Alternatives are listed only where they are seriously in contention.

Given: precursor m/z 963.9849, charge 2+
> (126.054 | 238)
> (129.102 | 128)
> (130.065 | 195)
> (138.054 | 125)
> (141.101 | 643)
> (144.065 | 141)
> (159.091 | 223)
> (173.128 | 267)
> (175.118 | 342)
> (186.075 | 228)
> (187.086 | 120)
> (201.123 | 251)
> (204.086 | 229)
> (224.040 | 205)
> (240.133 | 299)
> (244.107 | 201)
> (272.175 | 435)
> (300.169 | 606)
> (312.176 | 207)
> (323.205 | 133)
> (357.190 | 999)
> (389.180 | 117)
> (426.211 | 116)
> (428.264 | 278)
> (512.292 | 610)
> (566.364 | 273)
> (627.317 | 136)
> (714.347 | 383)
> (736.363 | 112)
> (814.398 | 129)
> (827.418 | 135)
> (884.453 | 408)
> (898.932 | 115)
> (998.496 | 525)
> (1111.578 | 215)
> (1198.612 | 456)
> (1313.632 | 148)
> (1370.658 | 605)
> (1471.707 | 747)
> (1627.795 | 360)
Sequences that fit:
* IWGVTGDSLNGLSDSLHR	confident
Chemical formula: C83H131N25O28 | Explained intensity: 70% | Backbone bonds with an ion: 14 of 17 | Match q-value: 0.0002 | Order not shown by the fragments: I1-W2, G11-L12, S15-L16
Annotated peaks: b3 (357.190); y14 (1471.707); y4 (512.292); b2 (300.169); y13 (1370.658); y9 (998.496); y11 (1198.612); a2 (272.175); y8 (884.453); y6 (714.347); y16 (1627.795); y1 (175.118); internal VT-CO (173.128); internal VT (201.123); imm. W (159.091); y10 (1111.578); y2 (312.176); internal WG (244.107); y12 (1313.632); y5 (627.317); y16²⁺ (814.398); y17-NH3²⁺ (898.932); y14²⁺ (736.363)

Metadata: Protein cleavage by trypsin. The mass spectrometer was Q Exactive HF.